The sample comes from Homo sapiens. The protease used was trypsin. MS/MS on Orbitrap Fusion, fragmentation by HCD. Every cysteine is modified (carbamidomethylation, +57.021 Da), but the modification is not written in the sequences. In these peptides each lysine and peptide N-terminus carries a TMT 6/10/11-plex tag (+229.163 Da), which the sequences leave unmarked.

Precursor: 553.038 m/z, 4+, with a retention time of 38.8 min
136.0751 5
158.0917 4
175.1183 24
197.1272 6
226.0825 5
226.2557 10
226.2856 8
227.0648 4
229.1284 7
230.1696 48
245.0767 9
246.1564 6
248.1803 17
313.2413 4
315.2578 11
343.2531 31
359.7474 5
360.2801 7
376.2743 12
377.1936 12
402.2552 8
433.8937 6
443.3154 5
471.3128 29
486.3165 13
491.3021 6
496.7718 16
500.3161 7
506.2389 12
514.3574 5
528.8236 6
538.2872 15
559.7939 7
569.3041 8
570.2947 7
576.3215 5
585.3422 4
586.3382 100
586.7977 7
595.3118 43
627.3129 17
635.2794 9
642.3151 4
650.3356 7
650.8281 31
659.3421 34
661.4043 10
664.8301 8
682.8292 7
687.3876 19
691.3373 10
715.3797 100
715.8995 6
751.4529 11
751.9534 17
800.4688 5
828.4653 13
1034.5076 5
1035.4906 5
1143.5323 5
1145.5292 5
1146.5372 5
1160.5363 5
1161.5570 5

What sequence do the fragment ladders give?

The precursor's neutral mass is 2208.123 Da, given m/z 553.038 and charge 4+.

y ions in order from the C-terminus, measured from water plus a proton (19.018):
y1 175.1183: +156.1005 = R
y2 246.1564: +71.0381 = A
y3 377.1936: +131.0372 = M
y4 506.2389: +129.0453 = E
y5 635.2794: +129.0405 = E
Intact peptide (MH+) less the final y ion: 1573.85 = a gap that this step does not resolve

b fragments, read from the N-terminus, starting with one proton (1.007):
b1 343.2531: +342.2458 = L/I with the terminal +229.16
b2 471.3128: +128.0597 = Q
b3 586.3382: +115.0254 = D
b4 715.3797: +129.0415 = E
b5 828.4653: +113.0856 = L/I

b 828.4653 plus y 635.2794 differs from the neutral mass plus two protons by 746.39 = a gap that this step does not resolve

Putting the steps together: LQDEL[gap 746.39]EEMAR. This is not a full sequence. Each L may be isoleucine.

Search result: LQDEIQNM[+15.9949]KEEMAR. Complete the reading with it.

746.39 Da is QNM[+15.9949]K[+229.1629], whose residues add up to 746.395.
The peptide's calculated mass is 2208.128 Da.

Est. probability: 99%
Explained peaks: 175.1183 = y1, 246.1564 = y2, 377.1936 = y3, 506.2389 = y4, 635.2794 = y5, 496.7718 = y6++, 570.2947 = y7++, 627.3129 = y8++, 691.3373 = y9++, 343.2531 = b1, 471.3128 = b2, 586.3382 = b3, 715.3797 = b4, 828.4653 = b5, 158.0917 = y1-NH3, 229.1284 = y2-NH3, 538.2872 = y7-CH4SO++, 595.3118 = y8-CH4SO++, 659.3421 = y9-CH4SO++, 682.8292 = y9-NH3++, 569.3041 = b3-NH3, 315.2578 = a1, 443.3154 = a2, 687.3876 = a4, 800.4688 = a5, 227.0648 = DE-H2O internal, 245.0767 = DE internal, 230.1696 = cleaved tag